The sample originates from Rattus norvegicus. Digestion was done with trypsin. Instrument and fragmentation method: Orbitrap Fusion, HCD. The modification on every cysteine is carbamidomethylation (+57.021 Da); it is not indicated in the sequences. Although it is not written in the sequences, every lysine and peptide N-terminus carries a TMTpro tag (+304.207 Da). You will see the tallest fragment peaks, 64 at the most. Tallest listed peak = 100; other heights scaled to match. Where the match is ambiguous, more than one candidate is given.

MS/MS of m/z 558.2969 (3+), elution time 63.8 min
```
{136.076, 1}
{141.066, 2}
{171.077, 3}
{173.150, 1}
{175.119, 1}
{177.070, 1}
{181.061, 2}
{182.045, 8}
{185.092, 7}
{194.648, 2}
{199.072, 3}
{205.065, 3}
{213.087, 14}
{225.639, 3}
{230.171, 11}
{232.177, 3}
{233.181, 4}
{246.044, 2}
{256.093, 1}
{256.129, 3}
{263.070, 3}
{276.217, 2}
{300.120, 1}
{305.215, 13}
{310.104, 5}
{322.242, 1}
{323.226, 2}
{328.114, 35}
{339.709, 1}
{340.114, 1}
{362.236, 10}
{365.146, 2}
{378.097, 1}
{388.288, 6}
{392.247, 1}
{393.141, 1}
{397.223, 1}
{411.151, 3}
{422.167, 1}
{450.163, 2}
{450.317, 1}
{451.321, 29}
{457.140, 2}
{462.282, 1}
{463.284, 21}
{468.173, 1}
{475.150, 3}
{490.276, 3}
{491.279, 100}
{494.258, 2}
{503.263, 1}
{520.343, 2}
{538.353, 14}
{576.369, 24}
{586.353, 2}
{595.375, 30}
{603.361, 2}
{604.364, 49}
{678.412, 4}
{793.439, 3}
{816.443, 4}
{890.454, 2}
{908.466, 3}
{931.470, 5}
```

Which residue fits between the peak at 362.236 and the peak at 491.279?
Measured gap 129.043 versus residue mass 129.043: a match to glutamate (E).

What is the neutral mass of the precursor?
First m/z − 1.00728, then × 3: 1671.869 Da.

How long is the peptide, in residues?
10 residues in total.

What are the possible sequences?
GEIPDDM(ox)GSK
Confidence in the match: near certain

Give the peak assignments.
| m/z | ion |
|---|---|
| 177.070 | M(ox)G-CO internal |
| 185.092 | PD-CO internal |
| 205.065 | M(ox)G internal |
| 213.087 | PD internal |
| 263.070 | DM(ox) internal |
| 305.215 | intact tag |
| 328.114 | PDD internal |
| 362.236 | b1 |
| 378.097 | DDM(ox) internal |
| 451.321 | y1 |
| 463.284 | a2 |
| 475.150 | PDDM(ox) internal |
| 491.279 | b2 |
| 520.343 | y2-H2O |
| 538.353 | y2 |
| 576.369 | a3 |
| 586.353 | b3-H2O |
| 595.375 | y3 |
| 604.364 | b3 |
| 678.412 | y4-CH4SO |
| 793.439 | y5-CH4SO |
| 816.443 | b5 |
| 908.466 | y6-CH4SO |
| 931.470 | b6 |

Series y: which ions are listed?
y1, y2 and y3.

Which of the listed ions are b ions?
b1, b2, b3, b5 and b6.

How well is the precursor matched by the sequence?
m/z calculated: 558.2951. Resulting error: +3.2 ppm.